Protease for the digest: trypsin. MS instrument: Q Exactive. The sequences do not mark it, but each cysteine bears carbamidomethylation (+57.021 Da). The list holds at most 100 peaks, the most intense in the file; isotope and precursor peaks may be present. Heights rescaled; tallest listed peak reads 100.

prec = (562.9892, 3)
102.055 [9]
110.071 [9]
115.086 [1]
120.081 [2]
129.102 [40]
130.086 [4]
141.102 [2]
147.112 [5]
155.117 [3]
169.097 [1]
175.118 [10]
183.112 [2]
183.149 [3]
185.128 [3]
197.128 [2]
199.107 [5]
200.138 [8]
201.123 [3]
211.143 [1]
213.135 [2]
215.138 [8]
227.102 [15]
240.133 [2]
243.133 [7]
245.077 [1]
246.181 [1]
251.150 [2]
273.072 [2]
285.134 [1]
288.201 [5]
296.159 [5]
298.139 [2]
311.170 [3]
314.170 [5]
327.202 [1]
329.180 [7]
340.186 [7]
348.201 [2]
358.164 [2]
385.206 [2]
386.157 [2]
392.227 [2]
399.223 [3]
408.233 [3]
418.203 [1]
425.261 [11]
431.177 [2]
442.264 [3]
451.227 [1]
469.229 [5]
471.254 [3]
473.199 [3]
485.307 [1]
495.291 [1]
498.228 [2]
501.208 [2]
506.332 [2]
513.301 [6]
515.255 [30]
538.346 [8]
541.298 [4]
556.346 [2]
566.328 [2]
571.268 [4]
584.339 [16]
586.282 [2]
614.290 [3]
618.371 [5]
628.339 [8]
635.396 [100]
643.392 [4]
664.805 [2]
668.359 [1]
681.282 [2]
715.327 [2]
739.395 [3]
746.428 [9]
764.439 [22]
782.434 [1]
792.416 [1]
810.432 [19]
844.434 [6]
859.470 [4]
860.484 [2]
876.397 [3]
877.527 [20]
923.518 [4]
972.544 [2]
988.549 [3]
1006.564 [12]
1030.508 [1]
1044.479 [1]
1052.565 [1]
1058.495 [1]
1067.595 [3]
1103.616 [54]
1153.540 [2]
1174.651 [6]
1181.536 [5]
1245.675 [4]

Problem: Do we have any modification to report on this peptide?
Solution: No, there is none to report.

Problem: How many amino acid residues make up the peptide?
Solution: Peptide length = 15 residues.

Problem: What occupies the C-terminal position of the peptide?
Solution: Arginine, symbol R.

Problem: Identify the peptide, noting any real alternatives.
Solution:
* AKEIAAPELEPLHLR (very strong, 98%)

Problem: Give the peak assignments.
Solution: 102.055 imm. E, 110.071 imm. H, 141.102 int(AP-CO), 169.097 int(AP), 175.118 y1, 183.112 b2-NH3, 183.149 int(PL-CO), 185.128 int(IA), 199.107 int(PE-CO), 200.138 b2, 211.143 int(PL), 213.135 y3²⁺, 215.138 int(EI-CO), 227.102 int(PE), 240.133 int(AAP), 243.133 int(EI), 251.150 int(LH), 288.201 y2, 296.159 int(EIA-H2O), 298.139 int(APE), 311.170 b3-H2O, 314.170 int(EIA), 329.180 b3, 340.186 int(PEL), 348.201 int(PLH), 385.206 int(EIAA), 408.233 y3-NH3, 425.261 y3, 442.264 b4, 469.229 int(PELE), 485.307 a5, 495.291 b5-H2O, 513.301 b5, 538.346 y4, 556.346 a6, 566.328 b6-H2O, 584.339 b6, 618.371 y5-NH3, 635.396 y5, 746.428 y6-H2O, 764.439 y6, 782.434 a8, 792.416 b8-H2O, 810.432 b8, 877.527 y7, 923.518 b9, 988.549 y8-H2O, 1006.564 y8, 1052.565 b10, 1103.616 y9, 1174.651 y10
Probable second peptide in the scan: NDKDIELSEHFLVK, charge 3, m/z 562.96; its peaks: 147.112 y1, 246.181 y2, 473.199 b4, 506.332 y4, 586.282 b5, 643.392 y5, 715.327 b6, 972.544 y8, 1044.479 b9, 1181.536 b10